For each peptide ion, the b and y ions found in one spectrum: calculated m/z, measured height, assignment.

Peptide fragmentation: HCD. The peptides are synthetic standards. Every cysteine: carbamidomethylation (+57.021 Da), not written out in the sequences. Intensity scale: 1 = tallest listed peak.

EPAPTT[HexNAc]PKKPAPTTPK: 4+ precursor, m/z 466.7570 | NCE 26
<pre>
147.113	0.030 y1
244.166	0.080 y2
272.160	0.030 y5++
356.205	0.210 y7++
420.253	0.040 y8++
456.929	0.010 y11+++
490.612	0.060 y12+++
522.963	1.000 y13+++
532.827	0.130 y10++
543.314	0.200 y5
546.642	0.480 y14+++
614.351	0.020 y6
684.890	0.040 y11++
711.404	0.210 y7
735.414	0.030 y12++
1064.646	0.010 y10
</pre>

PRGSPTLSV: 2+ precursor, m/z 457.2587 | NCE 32
<pre>
118.086	0.500 y1
205.118	1.000 y2
248.137	0.020 b5++
254.161	0.050 b2
298.661	0.100 b6++
355.203	0.050 b7++
398.215	0.120 b4
398.719	0.090 b8++
596.315	0.840 b6
709.399	0.720 b7
796.431	0.170 b8
</pre>

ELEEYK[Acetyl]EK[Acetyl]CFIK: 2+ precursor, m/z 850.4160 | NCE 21
<pre>
147.113	0.610 y1
243.134	0.160 b2
407.265	0.140 y3
501.219	0.130 b4
567.296	0.420 y4
600.310	0.160 y8++
664.282	0.190 b5
729.353	0.380 y10++
737.401	0.430 y5
866.444	1.000 y6
1036.550	0.740 y7
1199.613	0.410 y8
1328.656	0.180 y9
1553.719	0.170 b11
</pre>

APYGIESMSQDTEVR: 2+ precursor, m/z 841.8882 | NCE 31
<pre>
169.097	0.430 b2
175.119	0.140 y1
274.187	0.210 y2
332.160	0.150 b3
389.182	0.530 b4
403.230	0.260 y3
502.266	0.200 b5
504.278	0.310 y4
619.305	0.110 y5
631.309	0.130 b6
718.341	0.040 b7
747.363	0.110 y6
757.843	0.040 y13++
806.370	0.390 y14++
834.395	0.470 y7
849.381	0.020 b8
965.436	0.290 y8
1052.468	0.710 y9
1179.499	0.020 b11
1181.510	1.000 y10
1294.594	0.180 y11
1351.616	0.630 y12
1409.589	0.010 b13
1514.679	0.320 y13
</pre>

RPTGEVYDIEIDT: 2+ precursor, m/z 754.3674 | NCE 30
<pre>
120.066	0.100 y1
235.092	0.340 y2
254.161	0.050 b2
320.674	0.010 b6++
348.177	0.060 y3
355.209	0.010 b3
402.206	0.030 b7++
459.719	0.460 b8++
477.219	0.020 y4
516.261	0.150 b9++
541.273	0.090 b5
580.783	0.170 b10++
640.341	0.210 b6
803.405	0.150 b7
918.432	0.950 b8
1031.516	0.370 b9
1160.558	1.000 b10
1273.642	0.160 b11
1388.669	0.030 b12
</pre>

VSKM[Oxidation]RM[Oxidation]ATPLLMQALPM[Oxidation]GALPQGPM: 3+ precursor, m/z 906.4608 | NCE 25
<pre>
247.111	0.520 y2
304.133	0.290 y3
469.233	0.050 b8++
529.244	1.000 y5
574.302	0.030 b10++
630.844	0.030 b11++
642.328	0.060 y6
696.364	0.060 b12++
760.393	0.060 b13++
795.912	0.220 b14++
852.454	0.340 b15++
974.498	0.030 b17++
1003.009	0.030 b18++
1014.475	0.190 y10
1038.527	0.230 b19++
1095.069	0.930 b20++
1127.559	0.040 y11
1128.572	0.030 y21++
1143.596	0.050 b21++
1207.625	0.270 b22++
1236.136	0.240 b23++
1703.901	0.040 b15
</pre>

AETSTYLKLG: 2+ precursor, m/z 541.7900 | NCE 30
<pre>
189.123	0.230 y2
201.087	1.000 b2
297.186	0.010 y5++
302.135	0.220 b3
317.218	0.420 y3
347.710	0.030 y6++
389.167	0.020 b4
391.226	0.010 y7++
430.302	0.210 y4
441.750	0.050 y8++
490.214	0.010 b5
593.366	0.230 y5
653.278	0.030 b6
694.413	0.260 y6
766.362	0.050 b7
781.445	0.260 y7
882.493	0.500 y8
894.457	0.020 b8
1011.536	0.020 y9
</pre>

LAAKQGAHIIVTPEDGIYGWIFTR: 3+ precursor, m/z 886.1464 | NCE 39
<pre>
175.119	0.360 y1
185.128	0.390 b2
256.166	0.050 b3
276.167	0.080 y2
389.222	1.000 b8++
423.235	0.200 y3
445.764	0.190 b9++
502.306	0.070 b10++
512.319	0.050 b5
536.319	0.130 y4
640.378	0.190 b7
722.398	0.120 y5
777.437	0.510 b8
779.420	0.440 y6
890.521	0.210 b9
942.483	0.480 y7
1003.605	0.090 b10
1055.567	0.040 y8
1112.589	0.440 y9
1227.616	0.150 y10
1356.658	0.090 y11
1453.711	0.290 y12
1554.759	0.050 y13
</pre>

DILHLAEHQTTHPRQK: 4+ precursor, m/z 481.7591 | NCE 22
<pre>
147.113	0.020 y1
229.118	0.130 b2
264.666	0.100 y4++
378.204	0.050 y9+++
434.243	0.030 y7++
444.897	0.030 y11+++
465.246	0.040 b8++
466.237	0.080 b12+++
479.261	0.030 b4
482.592	0.110 y12+++
498.273	0.070 y8++
528.278	0.390 y13+++
529.275	0.010 b9++
565.973	1.000 y14+++
566.802	0.040 y9++
593.308	0.030 b15+++
630.323	0.020 b11++
666.842	0.030 y11++
698.852	0.030 b12++
723.384	0.070 y12++
792.425	0.020 b7
</pre>